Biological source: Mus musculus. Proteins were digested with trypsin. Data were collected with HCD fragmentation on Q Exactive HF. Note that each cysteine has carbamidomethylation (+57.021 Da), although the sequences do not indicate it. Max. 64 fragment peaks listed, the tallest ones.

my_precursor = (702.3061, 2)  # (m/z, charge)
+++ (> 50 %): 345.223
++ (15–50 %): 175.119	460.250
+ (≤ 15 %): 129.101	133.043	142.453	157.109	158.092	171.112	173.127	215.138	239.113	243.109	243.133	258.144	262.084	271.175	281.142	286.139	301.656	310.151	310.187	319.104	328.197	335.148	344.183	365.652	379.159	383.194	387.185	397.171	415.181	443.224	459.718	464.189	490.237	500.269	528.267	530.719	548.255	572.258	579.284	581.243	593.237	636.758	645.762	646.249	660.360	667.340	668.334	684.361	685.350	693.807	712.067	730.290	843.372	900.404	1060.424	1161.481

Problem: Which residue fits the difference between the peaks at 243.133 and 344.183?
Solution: Observed 101.050, residue mass 101.048, matched to threonine (T).

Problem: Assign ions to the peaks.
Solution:
- y1 +R, 175.119
- y2 +C, 335.148
- y3 +E, 464.189
- y4 +E, 593.237
- y5 +H, 730.290
- y5++, 365.652
- y6 +I, 843.372
- y7 +G, 900.404
- y8 +C, 1060.424
- y8++, 530.719
- y9 +T, 1161.481
- y9++, 581.243
- y10++ +E, 645.762
- b2 +IE, 243.133
- b3 +T, 344.183
- y1-H2O, 157.109
- y1-NH3, 158.092
- y10-H2O++, 636.758
- a2, 215.138
- internal TCG, 319.104
- C(cam) immonium, 133.043

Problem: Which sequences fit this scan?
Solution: IETCGIHEECR
Match probability: 99%

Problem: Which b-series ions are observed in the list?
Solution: b2 and b3.